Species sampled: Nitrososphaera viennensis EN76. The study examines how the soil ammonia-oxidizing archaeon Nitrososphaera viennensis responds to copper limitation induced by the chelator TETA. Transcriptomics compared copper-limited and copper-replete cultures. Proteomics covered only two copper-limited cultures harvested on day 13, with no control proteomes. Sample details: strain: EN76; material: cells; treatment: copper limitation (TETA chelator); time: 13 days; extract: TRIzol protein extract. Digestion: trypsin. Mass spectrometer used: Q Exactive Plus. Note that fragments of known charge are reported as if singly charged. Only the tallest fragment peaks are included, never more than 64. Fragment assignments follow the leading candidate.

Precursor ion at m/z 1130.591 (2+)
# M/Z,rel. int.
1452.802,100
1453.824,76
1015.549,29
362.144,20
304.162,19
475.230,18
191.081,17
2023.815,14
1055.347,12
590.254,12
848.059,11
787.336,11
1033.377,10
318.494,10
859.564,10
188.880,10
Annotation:
* 304.162 = y(2) +ER
* 1015.549 = y(10)
* 1452.802 = y(14)
* 191.081 = b(1) +(carb)-F
* 362.144 = b(3) +GN
* 475.230 = b(4) +I
* 590.254 = b(5) +D
Proposed peptide: (carb)-FGNIDAFPNLLGGGLAVKEER
Certainty: 40%
Next best: none in contention